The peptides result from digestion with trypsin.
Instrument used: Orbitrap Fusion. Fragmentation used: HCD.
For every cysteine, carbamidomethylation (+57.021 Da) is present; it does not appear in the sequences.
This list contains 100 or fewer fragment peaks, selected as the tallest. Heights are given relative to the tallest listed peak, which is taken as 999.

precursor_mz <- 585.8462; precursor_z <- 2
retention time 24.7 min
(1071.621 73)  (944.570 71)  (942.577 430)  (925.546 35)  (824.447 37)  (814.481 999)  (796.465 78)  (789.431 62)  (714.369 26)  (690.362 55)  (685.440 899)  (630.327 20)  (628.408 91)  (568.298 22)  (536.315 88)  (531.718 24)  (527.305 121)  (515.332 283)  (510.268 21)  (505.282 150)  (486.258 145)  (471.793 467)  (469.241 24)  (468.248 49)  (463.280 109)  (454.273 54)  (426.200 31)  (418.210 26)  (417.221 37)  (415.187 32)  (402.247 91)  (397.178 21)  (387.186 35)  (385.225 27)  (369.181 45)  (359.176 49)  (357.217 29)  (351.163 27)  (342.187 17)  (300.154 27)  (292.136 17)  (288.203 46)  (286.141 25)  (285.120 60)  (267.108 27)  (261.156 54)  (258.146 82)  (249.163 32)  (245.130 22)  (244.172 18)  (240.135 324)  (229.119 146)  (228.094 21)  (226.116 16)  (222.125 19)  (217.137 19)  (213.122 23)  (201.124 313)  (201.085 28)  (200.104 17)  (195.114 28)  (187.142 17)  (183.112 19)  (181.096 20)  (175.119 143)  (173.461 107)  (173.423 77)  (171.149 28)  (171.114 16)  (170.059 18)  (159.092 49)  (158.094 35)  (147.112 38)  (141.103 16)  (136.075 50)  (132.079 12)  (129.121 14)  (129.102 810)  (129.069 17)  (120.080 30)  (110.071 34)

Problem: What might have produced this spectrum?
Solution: VEKEGILNIR (99%)

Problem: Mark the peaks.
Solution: 158.094 is y1-17; 171.114 is GI internal; 175.119 is y1; 201.124 is a2; 229.119 is b2; 240.135 is EK-18 internal; 258.146 is EK internal; 288.203 is y2; 300.154 is EGI internal; 357.217 is b3; 369.181 is EKE-18 internal; 385.225 is b7^2; 387.186 is EKE internal; 402.247 is y3; 463.280 is y8-17^2; 468.248 is b4-18; 471.793 is y8^2; 486.258 is b4; 515.332 is y4; 527.305 is y9-18^2; 536.315 is y9^2; 685.440 is y6; 796.465 is y7-18; 814.481 is y7; 925.546 is y8-17; 942.577 is y8; 1071.621 is y9

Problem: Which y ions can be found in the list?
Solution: y1, y2, y3, y4, y6, y7, y8 and y9.

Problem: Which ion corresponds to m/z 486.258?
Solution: For m/z 486.258, the assignment is b4: the first 4 residues (VEKE), charge 1+.

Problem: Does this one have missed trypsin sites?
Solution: 1, C-terminal to K3.